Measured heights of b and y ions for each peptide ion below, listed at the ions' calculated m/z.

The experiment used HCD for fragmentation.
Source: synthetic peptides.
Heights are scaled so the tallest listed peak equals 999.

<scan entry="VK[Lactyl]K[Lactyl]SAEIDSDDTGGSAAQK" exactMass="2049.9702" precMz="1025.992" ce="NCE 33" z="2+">
<mass_to_charge>147.113 275.171 300.192 346.208 417.246 500.308 504.278 561.299 587.340 618.321 658.377 719.368 787.420 834.395 949.422 1036.454 1151.481 1264.565 1393.608 1464.645 1551.677 1751.793</mass_to_charge>
<rel>106 122 999 204 259 695 147 189 62 368 40 396 80 254 119 427 758 432 347 277 565 221</rel>
<label>"y1+" "y2+" "b2+" "y3+" "y4+" "b3+" "y5+" "y6+" "b4+" "y7+" "b5+" "y8+" "b6+" "y9+" "y10+" "y11+" "y12+" "y13+" "y14+" "y15+" "y16+" "y17+"</label>
</scan>

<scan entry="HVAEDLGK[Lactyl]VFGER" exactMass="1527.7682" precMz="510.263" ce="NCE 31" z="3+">
<mass_to_charge>175.119 181.095 219.111 237.135 304.162 304.164 333.166 361.183 404.222 437.214 461.735 508.251 511.269 552.241 607.320 665.325 696.362 722.347 807.436 864.457 922.463 1021.531</mass_to_charge>
<rel>377 43 70 400 145 145 26 402 85 106 23 999 255 451 788 431 71 238 186 91 221 27</rel>
<label>"y1+" "y3++" "b4++" "b2+" "y2+" "y5++" "b6++" "y3+" "y6++" "b4+" "b8++" "y4+" "b9++" "b5+" "y5+" "b6+" "y12++" "b7+" "y6+" "y7+" "b8+" "b9+"</label>
</scan>

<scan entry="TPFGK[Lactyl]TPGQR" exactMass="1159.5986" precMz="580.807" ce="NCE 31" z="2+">
<mass_to_charge>175.119 199.108 346.176 360.199 379.711 401.211 408.222 457.252 481.756 530.283 558.299 603.314 704.361 758.416 815.437 962.505 1059.558</mass_to_charge>
<rel>508 556 55 716 39 36 22 224 35 303 125 21 28 108 999 169 7</rel>
<label>"y1+" "b2+" "b3+" "y3+" "y6++" "b7++" "y7++" "y4+" "y8++" "y9++" "y5+" "b5+" "b6+" "y6+" "y7+" "y8+" "y9+"</label>
</scan>

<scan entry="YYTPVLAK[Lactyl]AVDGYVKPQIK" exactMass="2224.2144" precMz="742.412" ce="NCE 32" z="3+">
<mass_to_charge>147.113 260.197 327.134 428.182 438.271 466.782 485.308 524.295 573.830 609.348 613.403 624.303 709.406 712.472 744.925 801.467 808.424 851.001 875.535 899.527 932.556 950.051 983.520 1047.583 1146.652 1217.689 1417.805 1488.842 1601.926 1700.995</mass_to_charge>
<rel>800 250 999 309 425 161 838 150 75 93 216 99 111 235 243 432 60 72 28 345 352 55 15 334 178 342 200 35 6 7</rel>
<label>"y1+" "y2+" "b2+" "b3+" "y7++" "y8++" "y4+" "y9++" "y10++" "y11++" "y5+" "b5+" "y12++" "y6+" "y13++" "y14++" "b7+" "y15++" "y7+" "y16++" "y8+" "y17++" "b17++" "y9+" "y10+" "y11+" "y12+" "y13+" "y14+" "y15+"</label>
</scan>

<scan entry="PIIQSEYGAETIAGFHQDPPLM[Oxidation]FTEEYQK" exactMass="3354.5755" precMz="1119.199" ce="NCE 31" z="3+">
<mass_to_charge>147.113 211.144 275.171 324.228 438.235 452.287 567.277 668.361 699.834 797.368 831.425 888.446 889.906 921.955 944.436 959.483 963.441 979.468 991.951 1027.470 1076.521 1088.526 1091.471 1133.063 1134.536 1189.573 1204.555 1206.581 1263.086 1302.658 1373.695 1395.160 1398.661 1409.139 1452.655 1513.688 1516.685 1541.213 1577.785 1629.769 1641.746 1714.844 1778.805 1982.895</mass_to_charge>
<rel>154 999 103 282 37 250 50 55 65 54 120 42 24 70 24 17 81 179 19 72 52 90 27 3 46 42 10 15 24 5 9 2 279 47 140 71 74 47 22 14 8 5 40 11</rel>
<label>"y1+" "b2+" "y2+" "b3+" "y3+" "b4+" "y4+" "b6+" "y11++" "y6+" "b7+" "b8+" "y14++" "b17++" "y7+" "b9+" "y15++" "b18++" "y16++" "y17++" "b20++" "b10+" "y8+" "b21++" "y19++" "b11+" "y9+" "b22++" "y22++" "b12+" "b13+" "b25++" "y11+" "y24++" "y25++" "y12+" "y26++" "b27++" "b15+" "y28++" "y13+" "b16+" "y14+" "y16+"</label>
</scan>

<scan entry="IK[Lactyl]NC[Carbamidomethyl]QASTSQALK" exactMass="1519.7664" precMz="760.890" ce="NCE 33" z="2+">
<mass_to_charge>147.113 260.197 314.207 331.234 428.250 459.293 546.325 647.372 734.404 805.441 933.500 975.456</mass_to_charge>
<rel>419 163 999 265 424 146 301 240 599 754 343 191</rel>
<label>"y1+" "y2+" "b2+" "y3+" "b3+" "y4+" "y5+" "y6+" "y7+" "y8+" "y9+" "b8+"</label>
</scan>

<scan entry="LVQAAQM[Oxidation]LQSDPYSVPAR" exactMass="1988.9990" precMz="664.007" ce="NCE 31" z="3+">
<mass_to_charge>175.119 213.160 246.156 341.218 343.209 395.216 412.255 442.277 483.293 529.309 560.275 611.351 692.373 754.364 758.387 789.425 871.471 904.452 991.484 999.529 1119.543 1201.588 1232.627 1379.662</mass_to_charge>
<rel>540 232 75 278 358 378 46 178 111 420 116 78 302 35 285 999 104 194 223 10 105 28 18 18</rel>
<label>"y1+" "b2+" "y2+" "b3+" "y3+" "y7++" "b4+" "y4+" "b5+" "y5+" "y10++" "b6+" "y6+" "y13++" "b7+" "y7+" "b8+" "y8+" "y9+" "b9+" "y10+" "b11+" "y11+" "y12+"</label>
</scan>

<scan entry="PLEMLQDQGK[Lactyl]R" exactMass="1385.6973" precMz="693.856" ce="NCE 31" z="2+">
<mass_to_charge>175.119 211.144 340.187 375.235 432.257 458.746 471.227 524.266 560.315 584.311 588.788 606.800 645.330 675.342 712.370 803.401 827.397 916.485 955.455 1012.477 1047.525 1176.568 1289.652</mass_to_charge>
<rel>794 983 999 68 109 54 394 39 418 37 37 23 108 640 10 704 28 615 68 8 480 847 185</rel>
<label>"y1+" "b2+" "b3+" "y2+" "y3+" "y7++" "b4+" "y8++" "y4+" "b5+" "y9++" "b10++" "y10++" "y5+" "b6+" "y6+" "b7+" "y7+" "b8+" "b9+" "y8+" "y9+" "y10+"</label>
</scan>

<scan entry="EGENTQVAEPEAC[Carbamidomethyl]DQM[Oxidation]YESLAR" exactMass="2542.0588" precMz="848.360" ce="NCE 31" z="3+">
<mass_to_charge>175.119 187.071 246.156 316.114 359.240 430.157 443.210 446.272 507.240 531.205 575.315 659.263 738.378 744.808 758.332 829.369 885.413 958.411 1013.472 1128.499 1179.005 1184.507 1255.544</mass_to_charge>
<rel>999 121 402 53 109 112 49 693 176 43 812 175 763 35 296 87 386 167 229 380 82 246 42</rel>
<label>"y1+" "b2+" "y2+" "b3+" "y3+" "b4+" "y7++" "y4+" "y8++" "b5+" "y5+" "b6+" "y6+" "y12++" "b7+" "b8+" "y7+" "b9+" "y8+" "y9+" "y20++" "b11+" "b12+"</label>
</scan>

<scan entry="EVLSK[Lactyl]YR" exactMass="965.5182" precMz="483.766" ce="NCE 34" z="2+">
<mass_to_charge>175.119 229.118 313.169 338.182 342.202 369.711 538.298 625.330 738.414 792.414 837.483</mass_to_charge>
<rel>178 134 27 195 7 30 225 999 715 9 19</rel>
<label>"y1+" "b2+" "y4++" "y2+" "b3+" "y5++" "y3+" "y4+" "y5+" "b6+" "y6+"</label>
</scan>

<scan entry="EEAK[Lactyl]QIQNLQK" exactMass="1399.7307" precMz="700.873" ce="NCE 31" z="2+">
<mass_to_charge>147.113 259.092 275.171 330.130 372.224 388.255 436.253 502.298 536.311 571.830 630.357 636.351 658.304 743.441 771.388 871.500 899.447 1071.616 1142.653</mass_to_charge>
<rel>579 309 368 66 73 144 38 444 34 51 596 72 143 908 71 999 40 295 213</rel>
<label>"y1+" "b2+" "y2+" "b3+" "y6++" "y3+" "y7++" "y4+" "y8++" "y9++" "y5+" "y10++" "b5+" "y6+" "b6+" "y7+" "b7+" "y8+" "y9+"</label>
</scan>

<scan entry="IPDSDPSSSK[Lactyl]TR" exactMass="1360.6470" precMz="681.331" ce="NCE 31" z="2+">
<mass_to_charge>175.119 211.144 276.167 326.171 413.203 417.719 475.233 476.283 518.749 528.230 543.751 563.315 624.789 625.283 650.347 737.379 799.347 834.432 886.379 949.458 1036.491 1151.517 1248.570</mass_to_charge>
<rel>329 74 13 138 30 157 4 17 3 172 20 48 902 448 59 86 3 999 4 89 165 258 85</rel>
<label>"y1+" "b2+" "y2+" "b3+" "b4+" "y7++" "y8++" "y3+" "y9++" "b5+" "b10++" "y4+" "y11++" "b6+" "y5+" "y6+" "b8+" "y7+" "b9+" "y8+" "y9+" "y10+" "y11+"</label>
</scan>